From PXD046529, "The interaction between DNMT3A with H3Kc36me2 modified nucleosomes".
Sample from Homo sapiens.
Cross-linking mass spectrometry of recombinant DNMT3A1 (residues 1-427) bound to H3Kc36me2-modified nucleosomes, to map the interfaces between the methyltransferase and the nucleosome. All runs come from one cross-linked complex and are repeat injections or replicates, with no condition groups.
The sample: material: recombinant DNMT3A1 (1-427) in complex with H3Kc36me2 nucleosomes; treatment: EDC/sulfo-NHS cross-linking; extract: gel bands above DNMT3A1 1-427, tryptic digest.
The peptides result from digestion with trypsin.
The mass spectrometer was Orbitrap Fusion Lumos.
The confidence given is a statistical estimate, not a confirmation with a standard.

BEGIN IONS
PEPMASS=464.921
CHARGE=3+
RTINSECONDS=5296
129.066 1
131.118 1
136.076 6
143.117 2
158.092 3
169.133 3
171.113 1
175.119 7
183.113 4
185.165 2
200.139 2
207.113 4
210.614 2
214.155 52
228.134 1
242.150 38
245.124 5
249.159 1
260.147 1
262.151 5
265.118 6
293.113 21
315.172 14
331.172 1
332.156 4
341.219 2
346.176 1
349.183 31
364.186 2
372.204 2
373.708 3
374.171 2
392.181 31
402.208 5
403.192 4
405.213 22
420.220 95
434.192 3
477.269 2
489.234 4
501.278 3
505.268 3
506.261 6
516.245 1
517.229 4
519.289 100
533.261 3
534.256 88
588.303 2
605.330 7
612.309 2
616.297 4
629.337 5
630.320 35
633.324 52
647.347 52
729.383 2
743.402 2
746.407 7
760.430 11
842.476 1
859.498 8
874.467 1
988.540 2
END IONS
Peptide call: (+57.02)-AIYEVLQVASSR
Confidence in the match: good
Close rivals: -
Molecular formula: C61H101N17O20; Theoretical neutral mass: 1391.7409 Da; Taxon: Homo sapiens; Order taken from the database: none
Explained peaks: y5 (519.289), y4 (420.220), b4 (534.256), y6 (647.347), b5 (633.324), a2 (214.155), b2 (242.150), y6-NH3 (630.320), int YEV (392.181), y3 (349.183), b3 (405.213), int YE (293.113), y6-H2O++ (315.172), y7 (760.430), y8 (859.498), y1 (175.119), b6 (746.407), a5 (605.330), int YE-CO (265.118), imm Y (136.076), a4 (506.261), y4-H2O (402.208), y2 (262.151), y6-H2O (629.337), y2-NH3 (245.124), y3-NH3 (332.156), y4-NH3 (403.192), int IYEV (505.268), y1-NH3 (158.092), y5-H2O (501.278), int VLQ (341.219), y7-NH3 (743.402), y4++ (210.614), int QV-CO (200.139), y7-NH3++ (372.204), int VA-CO (143.117), y9 (988.540), int YEV-H2O (374.171), y5++ (260.147), b1 (129.066), b4-H2O (516.245), int VA (171.113), b7 (874.467), int QV (228.134), y3-H2O (331.172), y8-NH3 (842.476)